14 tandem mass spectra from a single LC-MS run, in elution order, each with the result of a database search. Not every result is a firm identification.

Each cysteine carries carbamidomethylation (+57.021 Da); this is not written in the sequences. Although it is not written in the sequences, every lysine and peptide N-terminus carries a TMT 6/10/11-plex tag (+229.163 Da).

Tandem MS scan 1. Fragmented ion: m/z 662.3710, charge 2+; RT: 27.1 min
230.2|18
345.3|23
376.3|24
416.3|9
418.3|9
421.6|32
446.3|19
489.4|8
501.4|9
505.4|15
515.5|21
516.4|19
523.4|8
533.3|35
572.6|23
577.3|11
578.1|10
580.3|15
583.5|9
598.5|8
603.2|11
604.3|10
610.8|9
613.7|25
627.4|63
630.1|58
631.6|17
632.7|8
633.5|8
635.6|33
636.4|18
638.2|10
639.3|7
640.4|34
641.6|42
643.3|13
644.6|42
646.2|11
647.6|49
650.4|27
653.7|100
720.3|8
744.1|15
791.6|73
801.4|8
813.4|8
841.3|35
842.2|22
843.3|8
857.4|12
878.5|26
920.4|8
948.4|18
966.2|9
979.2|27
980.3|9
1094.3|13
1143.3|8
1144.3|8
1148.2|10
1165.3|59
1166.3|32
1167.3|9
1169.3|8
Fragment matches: 345.3 -> b1+, 376.3 -> y1+, 418.3 -> a2+, 446.3 -> b2+, 505.4 -> a3+ or y2-H2O+, 523.4 -> y2+, 533.3 -> b3+, 580.3 -> y3+, 630.1 -> b4+, 653.7 -> precursor-H2O++, 791.6 -> y5+, 801.4 -> b6+, 878.5 -> y6+, 948.4 -> b7+
Candidates:
1) DTSPNGFK (0.99)
Molecular formula: C53[13C]8H96N12[15N]2O18; Monoisotopic mass: 1322.7236 Da; Intensity explained: 32%; Bonds covered: 7 of 7; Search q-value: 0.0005

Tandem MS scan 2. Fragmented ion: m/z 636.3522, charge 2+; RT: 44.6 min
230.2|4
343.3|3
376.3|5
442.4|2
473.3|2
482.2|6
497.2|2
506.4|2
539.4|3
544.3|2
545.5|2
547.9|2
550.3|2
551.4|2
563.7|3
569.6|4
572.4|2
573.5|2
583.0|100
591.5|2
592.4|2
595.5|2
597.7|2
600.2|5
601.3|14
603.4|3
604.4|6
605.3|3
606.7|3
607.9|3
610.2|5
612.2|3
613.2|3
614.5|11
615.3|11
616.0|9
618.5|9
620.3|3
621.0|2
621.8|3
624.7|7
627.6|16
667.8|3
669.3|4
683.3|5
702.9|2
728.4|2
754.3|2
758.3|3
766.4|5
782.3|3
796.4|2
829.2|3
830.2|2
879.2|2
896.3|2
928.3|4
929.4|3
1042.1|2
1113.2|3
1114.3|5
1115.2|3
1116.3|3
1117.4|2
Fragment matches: 376.3 -> y3+, 473.3 -> y4-NH3+, 506.4 -> b2+, 603.4 -> y5+, 627.6 -> precursor-H2O++, 669.3 -> b3+, 766.4 -> y6+
Candidates:
1) YLYLNSNR (0.90)
Molecular formula: C55[13C]4H91N14[15N]O16; Monoisotopic mass: 1270.6873 Da; Intensity explained: 11%; Bonds covered: 3 of 7; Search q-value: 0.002

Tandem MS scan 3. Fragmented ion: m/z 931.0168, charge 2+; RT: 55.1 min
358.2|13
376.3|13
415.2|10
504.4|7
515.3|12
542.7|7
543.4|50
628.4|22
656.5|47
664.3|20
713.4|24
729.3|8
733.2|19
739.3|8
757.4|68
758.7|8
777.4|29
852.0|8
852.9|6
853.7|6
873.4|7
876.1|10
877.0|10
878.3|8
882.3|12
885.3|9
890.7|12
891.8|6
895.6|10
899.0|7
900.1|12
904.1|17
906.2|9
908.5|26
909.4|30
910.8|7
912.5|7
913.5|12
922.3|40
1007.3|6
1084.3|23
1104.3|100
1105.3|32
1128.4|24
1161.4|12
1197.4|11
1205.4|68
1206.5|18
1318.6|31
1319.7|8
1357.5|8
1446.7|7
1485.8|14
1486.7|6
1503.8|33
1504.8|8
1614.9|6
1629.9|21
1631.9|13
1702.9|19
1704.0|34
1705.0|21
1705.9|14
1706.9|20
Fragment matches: 358.2 -> b1+, 376.3 -> y1+, 415.2 -> b2+, 515.3 -> a3+, 543.4 -> b3+, 628.4 -> a4+, 656.5 -> b4+, 664.3 -> y3+, 729.3 -> a5+, 739.3 -> b5-H2O+, 757.4 -> b5+, 777.4 -> y4+, 906.2 -> y5+, 922.3 -> precursor-H2O++, 1007.3 -> y6+, 1084.3 -> b8+, 1104.3 -> y7+, 1105.3 -> y7+ isotope, 1197.4 -> b9+, 1205.4 -> y8+, 1206.5 -> y8+ isotope, 1318.6 -> y9+, 1319.7 -> y9+ isotope, 1357.5 -> b10+, 1446.7 -> y10+, 1485.8 -> b11+, 1503.8 -> y11+, 1504.8 -> y11+ isotope
Candidates:
1) QGQITPTELCQK (0.99)
Molecular formula: C74[13C]8H139N19[15N]2O25S; Monoisotopic mass: 1860.0181 Da; Intensity explained: 60%; Bonds covered: 11 of 11; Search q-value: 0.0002

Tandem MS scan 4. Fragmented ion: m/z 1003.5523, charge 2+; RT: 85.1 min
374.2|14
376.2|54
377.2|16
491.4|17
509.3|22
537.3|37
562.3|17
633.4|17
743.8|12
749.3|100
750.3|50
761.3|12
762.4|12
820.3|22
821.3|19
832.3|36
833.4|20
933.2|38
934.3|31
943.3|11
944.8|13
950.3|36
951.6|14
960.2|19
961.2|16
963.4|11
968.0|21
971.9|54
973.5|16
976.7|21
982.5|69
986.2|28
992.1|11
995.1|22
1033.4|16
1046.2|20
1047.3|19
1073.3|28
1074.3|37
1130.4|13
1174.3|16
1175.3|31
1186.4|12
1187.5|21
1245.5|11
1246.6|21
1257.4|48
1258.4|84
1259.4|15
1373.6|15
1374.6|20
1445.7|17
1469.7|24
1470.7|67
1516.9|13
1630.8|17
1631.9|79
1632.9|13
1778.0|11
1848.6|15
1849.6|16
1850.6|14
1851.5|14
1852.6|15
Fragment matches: 374.2 -> b2+, 376.2 -> y1+, 377.2 -> y1+ isotope, 491.4 -> y2+, 509.3 -> a3+, 537.3 -> b3+, 562.3 -> y3+, 633.4 -> y4+, 749.3 -> b5+, 750.3 -> b5+ isotope, 761.3 -> y5+, 820.3 -> b6+, 832.3 -> y6+, 833.4 -> y6+ isotope, 933.2 -> b7+, 960.2 -> y7+, 1046.2 -> b8+, 1073.3 -> y8+, 1186.4 -> y9+, 1245.5 -> b10+, 1257.4 -> y10+, 1373.6 -> b11+, 1469.7 -> y12+, 1630.8 -> b14+
Candidates:
1) GSYPDAILQAQAADK (0.99)
Molecular formula: C83[13C]8H146N20[15N]2O28; Monoisotopic mass: 2005.0886 Da; Intensity explained: 40%; Bonds covered: 12 of 14; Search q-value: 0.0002

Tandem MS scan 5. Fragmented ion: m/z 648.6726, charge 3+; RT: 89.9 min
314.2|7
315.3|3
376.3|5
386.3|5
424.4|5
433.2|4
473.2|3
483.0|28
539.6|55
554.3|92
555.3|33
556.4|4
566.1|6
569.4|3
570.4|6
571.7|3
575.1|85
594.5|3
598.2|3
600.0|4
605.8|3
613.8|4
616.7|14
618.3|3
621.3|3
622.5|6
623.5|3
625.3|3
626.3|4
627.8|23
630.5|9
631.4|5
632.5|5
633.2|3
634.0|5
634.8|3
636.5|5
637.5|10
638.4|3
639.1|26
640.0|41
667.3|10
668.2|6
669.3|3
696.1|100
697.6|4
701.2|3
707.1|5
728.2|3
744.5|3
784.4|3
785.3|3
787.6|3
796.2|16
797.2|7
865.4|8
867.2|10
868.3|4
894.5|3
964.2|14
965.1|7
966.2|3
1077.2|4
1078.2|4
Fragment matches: 539.6 -> b8++, 554.3 -> y6+, 555.3 -> y6+ isotope, 575.1 -> b9++, 639.1 -> b10++, 667.3 -> y7+, 696.1 -> b11++, 707.1 -> b4+, 796.2 -> y8+, 797.2 -> y8+ isotope, 865.4 -> b6+, 867.2 -> y9+, 868.3 -> y9+ isotope, 964.2 -> b7+, 965.1 -> b7+ isotope
Candidates:
1) NM(ox)DTSAVLAEIPAGPGR (0.99)
Molecular formula: C79[13C]4H139N22[15N]O28S; Monoisotopic mass: 1942.9985 Da; Intensity explained: 62%; Bonds covered: 7 of 16; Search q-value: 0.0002

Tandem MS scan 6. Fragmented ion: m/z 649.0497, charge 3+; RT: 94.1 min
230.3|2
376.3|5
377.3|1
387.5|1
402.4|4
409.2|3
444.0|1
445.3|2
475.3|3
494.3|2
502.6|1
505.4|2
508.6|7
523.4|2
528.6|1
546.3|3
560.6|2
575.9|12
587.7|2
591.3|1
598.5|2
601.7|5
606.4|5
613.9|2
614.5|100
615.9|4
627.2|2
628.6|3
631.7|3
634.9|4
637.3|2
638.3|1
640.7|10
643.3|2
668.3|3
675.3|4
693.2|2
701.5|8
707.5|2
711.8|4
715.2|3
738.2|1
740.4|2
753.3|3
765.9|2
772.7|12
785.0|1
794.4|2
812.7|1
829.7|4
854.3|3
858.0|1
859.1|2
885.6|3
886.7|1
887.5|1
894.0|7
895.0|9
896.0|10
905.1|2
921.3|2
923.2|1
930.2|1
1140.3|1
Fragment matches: 402.4 -> y3+, 601.7 -> b6++, 715.2 -> b8++, 772.7 -> b9++, 829.7 -> b10++
Candidates:
1) SVKLEWVQDNIR (0.90)
Molecular formula: C82[13C]8H147N21[15N]2O24; Monoisotopic mass: 1944.1198 Da; Intensity explained: 9%; Bonds covered: 4 of 11; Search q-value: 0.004

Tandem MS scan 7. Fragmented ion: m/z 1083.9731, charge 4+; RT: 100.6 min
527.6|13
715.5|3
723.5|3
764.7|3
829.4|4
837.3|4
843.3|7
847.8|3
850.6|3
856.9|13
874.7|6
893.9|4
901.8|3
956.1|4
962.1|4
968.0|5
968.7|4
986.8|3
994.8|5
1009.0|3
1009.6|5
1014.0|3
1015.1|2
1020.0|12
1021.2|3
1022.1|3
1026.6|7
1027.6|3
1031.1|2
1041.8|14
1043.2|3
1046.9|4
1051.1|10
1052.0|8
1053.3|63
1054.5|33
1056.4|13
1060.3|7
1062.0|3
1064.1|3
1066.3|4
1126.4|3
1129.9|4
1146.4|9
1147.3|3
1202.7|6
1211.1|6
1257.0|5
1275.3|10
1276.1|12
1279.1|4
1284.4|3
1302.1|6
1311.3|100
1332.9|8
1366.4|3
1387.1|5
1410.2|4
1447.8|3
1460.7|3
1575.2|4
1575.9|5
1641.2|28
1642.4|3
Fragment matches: 527.6 -> y8++, 843.3 -> y6+, 856.9 -> y14++, 1053.3 -> y8+, 1054.5 -> y8+ isotope, 1056.4 -> b26+++, 1126.4 -> b7+, 1146.4 -> b18++, 1211.1 -> b19++, 1275.3 -> b20++, 1311.3 -> b21++, 1332.9 -> b33+++, 1410.2 -> b23++, 1460.7 -> b24++
Candidates:
1) HTEDREEGMDVEEGEM(ox)GDEEAPTTCSIPIDYNLYR (0.50)
2) HTEDREEGM(ox)DVEEGEMGDEEAPTTCSIPIDYNLYR (0.45)
Too few site-determining ions to place the modification firmly.

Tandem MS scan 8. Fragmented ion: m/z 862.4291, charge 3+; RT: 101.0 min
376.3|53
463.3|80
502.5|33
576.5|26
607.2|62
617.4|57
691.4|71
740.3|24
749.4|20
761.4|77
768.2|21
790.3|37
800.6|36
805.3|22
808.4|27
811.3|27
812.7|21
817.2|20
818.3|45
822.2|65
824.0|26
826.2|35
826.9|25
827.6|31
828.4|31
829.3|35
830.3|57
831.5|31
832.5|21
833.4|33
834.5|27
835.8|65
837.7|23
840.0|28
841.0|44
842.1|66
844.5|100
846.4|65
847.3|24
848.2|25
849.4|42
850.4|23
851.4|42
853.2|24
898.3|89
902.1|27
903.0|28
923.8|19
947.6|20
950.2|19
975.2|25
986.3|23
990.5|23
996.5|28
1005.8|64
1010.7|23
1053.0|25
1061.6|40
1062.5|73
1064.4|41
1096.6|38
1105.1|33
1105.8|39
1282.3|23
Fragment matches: 376.3 -> y1+, 463.3 -> y2+, 576.5 -> y3+, 617.4 -> b4+, 691.4 -> y4+, 761.4 -> b12++, 811.3 -> b6-NH3+, 818.3 -> b13++, 828.4 -> b6+, 898.3 -> b14++, 996.5 -> b16-H2O++, 1005.8 -> b16++, 1053.0 -> b17-H2O++, 1062.5 -> b17++, 1064.4 -> y17++ or y7+, 1096.6 -> b18-H2O++, 1105.8 -> b18++
Candidates:
1) TQSAPNFTDMQANCVDISK (0.90)
Molecular formula: C103[13C]8H179N27[15N]2O37S2; Monoisotopic mass: 2584.2667 Da; Intensity explained: 35%; Bonds covered: 9 of 18; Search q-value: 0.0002

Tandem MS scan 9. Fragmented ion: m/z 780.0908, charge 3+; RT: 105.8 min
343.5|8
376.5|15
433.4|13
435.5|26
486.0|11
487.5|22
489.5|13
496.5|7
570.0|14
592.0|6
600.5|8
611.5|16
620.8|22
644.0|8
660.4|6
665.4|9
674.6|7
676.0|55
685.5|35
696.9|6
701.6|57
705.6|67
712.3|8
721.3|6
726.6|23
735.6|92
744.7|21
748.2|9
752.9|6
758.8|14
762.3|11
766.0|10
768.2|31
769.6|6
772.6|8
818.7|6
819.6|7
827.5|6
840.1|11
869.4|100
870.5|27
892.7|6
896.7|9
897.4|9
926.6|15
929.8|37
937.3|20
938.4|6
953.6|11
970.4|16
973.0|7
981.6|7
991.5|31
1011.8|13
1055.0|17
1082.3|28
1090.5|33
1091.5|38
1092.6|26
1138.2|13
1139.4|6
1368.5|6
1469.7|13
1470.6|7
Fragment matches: 343.5 -> y4++, 376.5 -> y1+, 435.5 -> y6++, 486.0 -> y7++, 489.5 -> y2+, 570.0 -> b9++, 592.0 -> y9-H2O++, 611.5 -> b10-H2O++, 620.8 -> b10++, 665.4 -> y10-H2O++, 674.6 -> y10++, 676.0 -> b11-H2O++, 685.5 -> y4+, 726.6 -> b12-H2O++, 735.6 -> b12++, 772.6 -> y5+, 818.7 -> b14-H2O++, 827.5 -> b14++, 869.4 -> y6+, 870.5 -> y6+ isotope, 953.6 -> y7-NH3+ or y16-H2O++, 970.4 -> y7+, 973.0 -> b17-H2O++, 991.5 -> b8+, 1368.5 -> b11+, 1469.7 -> b12+, 1470.6 -> b12+ isotope
Candidates:
1) ANSTSDSVFTETPSPVLK (0.99)
Molecular formula: C97[13C]8H170N22[15N]2O35; Monoisotopic mass: 2337.2470 Da; Intensity explained: 49%; Bonds covered: 9 of 17; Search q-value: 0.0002

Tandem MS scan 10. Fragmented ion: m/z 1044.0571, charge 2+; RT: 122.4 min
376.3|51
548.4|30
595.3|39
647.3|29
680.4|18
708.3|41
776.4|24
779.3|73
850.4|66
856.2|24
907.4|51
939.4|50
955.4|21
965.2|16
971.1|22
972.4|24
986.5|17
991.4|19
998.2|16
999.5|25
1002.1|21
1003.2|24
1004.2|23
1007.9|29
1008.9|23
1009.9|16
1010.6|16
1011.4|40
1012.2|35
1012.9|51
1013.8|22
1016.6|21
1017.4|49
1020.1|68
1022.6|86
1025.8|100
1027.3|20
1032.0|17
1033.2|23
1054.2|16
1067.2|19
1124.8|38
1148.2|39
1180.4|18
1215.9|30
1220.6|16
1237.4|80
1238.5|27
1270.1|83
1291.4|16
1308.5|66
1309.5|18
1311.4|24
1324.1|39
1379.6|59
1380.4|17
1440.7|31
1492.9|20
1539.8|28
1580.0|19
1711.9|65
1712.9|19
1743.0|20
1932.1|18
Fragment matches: 376.3 -> y1+, 548.4 -> y3+, 595.3 -> b3+, 647.3 -> y4+, 680.4 -> a4+, 708.3 -> b4+, 776.4 -> y5+, 779.3 -> b5+, 850.4 -> b6+, 907.4 -> b7+, 939.4 -> y6+, 1180.4 -> y8+, 1220.6 -> y9-NH3+, 1237.4 -> y9+, 1238.5 -> y9+ isotope, 1308.5 -> y10+, 1309.5 -> y10+ isotope, 1311.4 -> b10+, 1379.6 -> y11+, 1380.4 -> y11+ isotope, 1440.7 -> b11+, 1492.9 -> y12+, 1539.8 -> b12+, 1580.0 -> y13+, 1711.9 -> b14+, 1712.9 -> b14+ isotope, 1743.0 -> y14+
Candidates:
1) DYSIAAGLQYEVGDK (0.99)
Molecular formula: C88[13C]8H149N19[15N]2O30; Monoisotopic mass: 2086.0988 Da; Intensity explained: 46%; Bonds covered: 12 of 14; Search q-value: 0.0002

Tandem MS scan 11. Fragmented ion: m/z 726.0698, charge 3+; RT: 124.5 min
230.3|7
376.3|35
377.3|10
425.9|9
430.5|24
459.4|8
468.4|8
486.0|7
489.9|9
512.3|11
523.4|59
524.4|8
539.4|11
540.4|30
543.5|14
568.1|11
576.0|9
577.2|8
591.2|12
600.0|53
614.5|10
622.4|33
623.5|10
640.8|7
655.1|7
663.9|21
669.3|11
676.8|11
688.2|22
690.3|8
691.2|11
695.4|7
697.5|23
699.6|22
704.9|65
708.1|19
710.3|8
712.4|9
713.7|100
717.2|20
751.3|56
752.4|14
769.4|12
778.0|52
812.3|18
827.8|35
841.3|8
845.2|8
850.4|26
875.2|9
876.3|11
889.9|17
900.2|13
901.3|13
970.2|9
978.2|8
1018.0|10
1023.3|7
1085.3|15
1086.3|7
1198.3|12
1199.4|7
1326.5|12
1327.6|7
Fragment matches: 376.3 -> y1+, 377.3 -> y1+ isotope, 425.9 -> y5++, 486.0 -> b7++, 489.9 -> y6++, 523.4 -> y2+, 524.4 -> y2+ isotope, 543.5 -> b8++, 600.0 -> b9++, 614.5 -> b4+, 622.4 -> y3+, 623.5 -> y3+ isotope, 655.1 -> b10-H2O++, 663.9 -> b10++, 713.7 -> b11++, 751.3 -> y4+, 752.4 -> y4+ isotope, 778.0 -> b12++, 827.8 -> b13++, 841.3 -> b6+, 850.4 -> y5+, 901.3 -> b14++
Candidates:
1) VTPSLNEDLQVEVM(ox)K (0.99)
Molecular formula: C89[13C]8H164N20[15N]2O31S; Monoisotopic mass: 2175.1863 Da; Intensity explained: 51%; Bonds covered: 10 of 14; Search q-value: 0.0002

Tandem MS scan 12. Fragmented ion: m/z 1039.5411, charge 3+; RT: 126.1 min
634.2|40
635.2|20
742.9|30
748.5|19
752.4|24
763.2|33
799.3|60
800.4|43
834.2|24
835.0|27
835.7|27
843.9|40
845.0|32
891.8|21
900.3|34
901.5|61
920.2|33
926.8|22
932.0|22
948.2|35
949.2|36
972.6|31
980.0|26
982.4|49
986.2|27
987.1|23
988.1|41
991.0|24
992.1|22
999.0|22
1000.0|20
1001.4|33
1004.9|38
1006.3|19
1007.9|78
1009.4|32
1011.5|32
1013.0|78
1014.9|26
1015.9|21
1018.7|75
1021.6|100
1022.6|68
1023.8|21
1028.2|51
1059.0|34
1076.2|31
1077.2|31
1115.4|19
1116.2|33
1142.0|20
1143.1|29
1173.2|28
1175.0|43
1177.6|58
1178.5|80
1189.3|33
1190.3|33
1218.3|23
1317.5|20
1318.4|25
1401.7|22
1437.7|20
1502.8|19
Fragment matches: 634.2 -> y5+, 635.2 -> y5+ isotope, 763.2 -> y6+, 799.3 -> b6+, 834.2 -> y7+, 835.0 -> b15-H2O++, 843.9 -> b15++, 900.3 -> b7+ or b16++, 948.2 -> y8+, 1001.4 -> y18++, 1076.2 -> y9+, 1115.4 -> b9+, 1142.0 -> b20++, 1177.6 -> b21++, 1189.3 -> y10+, 1317.5 -> y11+, 1401.7 -> b12+
Candidates:
1) NPATSVTSQGTQTLALQLQNAETQTER (0.99)
Molecular formula: C126[13C]4H219N38[15N]O49; Monoisotopic mass: 3115.5948 Da; Intensity explained: 25%; Bonds covered: 11 of 26; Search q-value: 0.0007

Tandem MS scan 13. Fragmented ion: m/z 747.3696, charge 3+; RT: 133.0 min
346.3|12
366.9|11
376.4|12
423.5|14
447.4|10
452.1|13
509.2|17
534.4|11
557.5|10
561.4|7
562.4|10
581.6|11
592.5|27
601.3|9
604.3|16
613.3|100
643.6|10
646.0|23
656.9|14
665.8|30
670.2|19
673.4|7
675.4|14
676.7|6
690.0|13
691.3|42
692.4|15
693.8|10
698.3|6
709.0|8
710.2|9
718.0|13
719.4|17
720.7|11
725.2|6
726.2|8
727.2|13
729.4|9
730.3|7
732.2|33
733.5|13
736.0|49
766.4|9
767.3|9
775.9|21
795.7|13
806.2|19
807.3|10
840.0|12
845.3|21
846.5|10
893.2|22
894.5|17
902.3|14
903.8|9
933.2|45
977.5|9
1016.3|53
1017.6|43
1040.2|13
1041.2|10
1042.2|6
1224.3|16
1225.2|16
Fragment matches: 670.2 -> y13++, 673.4 -> y7-H2O+, 675.4 -> b4+, 691.3 -> y7+, 692.4 -> y7+ isotope, 698.3 -> y14++, 709.0 -> b12-H2O++, 718.0 -> b12++, 732.2 -> b5+, 766.4 -> b13-H2O++, 806.2 -> y8+, 807.3 -> y8+ isotope, 840.0 -> y17++, 845.3 -> b6+, 846.5 -> b6+ isotope, 893.2 -> y9+, 902.3 -> b7+, 977.5 -> y19++, 1016.3 -> b8+, 1040.2 -> y10+, 1041.2 -> y10+ isotope, 1224.3 -> y12+
Candidates:
1) GQM(ox)LGLGNPSFSDPFTGGGR (0.99)
Molecular formula: C94[13C]4H151N26[15N]O31S; Monoisotopic mass: 2239.0895 Da; Intensity explained: 34%; Bonds covered: 11 of 19; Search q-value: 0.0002

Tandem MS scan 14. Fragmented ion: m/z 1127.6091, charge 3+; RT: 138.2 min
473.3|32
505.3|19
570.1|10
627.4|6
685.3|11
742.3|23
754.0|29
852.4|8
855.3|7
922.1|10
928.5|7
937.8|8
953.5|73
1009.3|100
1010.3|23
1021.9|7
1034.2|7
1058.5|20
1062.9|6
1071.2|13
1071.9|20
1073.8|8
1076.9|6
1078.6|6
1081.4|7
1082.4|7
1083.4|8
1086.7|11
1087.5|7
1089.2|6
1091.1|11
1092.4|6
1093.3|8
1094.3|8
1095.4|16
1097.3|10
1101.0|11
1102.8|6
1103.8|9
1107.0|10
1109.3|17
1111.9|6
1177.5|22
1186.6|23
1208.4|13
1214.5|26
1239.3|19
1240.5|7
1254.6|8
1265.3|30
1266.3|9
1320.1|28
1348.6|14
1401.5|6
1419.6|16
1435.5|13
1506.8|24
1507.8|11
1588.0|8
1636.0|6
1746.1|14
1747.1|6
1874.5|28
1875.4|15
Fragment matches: 473.3 -> y2+, 505.3 -> y8++, 627.4 -> b5+, 685.3 -> y4+, 742.3 -> y5+, 754.0 -> y13++, 852.4 -> b8+, 855.3 -> y6+, 937.8 -> b20++, 953.5 -> b9+, 1009.3 -> y8+, 1010.3 -> y8+ isotope, 1021.9 -> b22++, 1058.5 -> y20++, 1071.9 -> b23++, 1177.5 -> b25-H2O++, 1186.6 -> b25++, 1208.4 -> b12+, 1214.5 -> y24++, 1254.6 -> b27-H2O++, 1265.3 -> y25++, 1320.1 -> b28++, 1348.6 -> b29++, 1419.6 -> b15+, 1506.8 -> y13+, 1507.8 -> y13+ isotope, 1588.0 -> b17+, 1636.0 -> y14+, 1746.1 -> b19+, 1747.1 -> b19+ isotope
Candidates:
1) AGVLGGPATPASGPGPASAEPAVTEPGLGPDPK (0.99)
Molecular formula: C144[13C]8H244N36[15N]2O48; Monoisotopic mass: 3379.8029 Da; Intensity explained: 65%; Bonds covered: 16 of 32; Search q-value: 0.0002

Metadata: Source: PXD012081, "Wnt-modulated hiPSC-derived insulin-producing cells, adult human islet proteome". In terms of species, the sample is from Homo sapiens. Digest: trypsin. Fragmentation was carried out by CID, with Orbitrap Fusion as the instrument. Fragment m/z values are accurate only to about 0.5.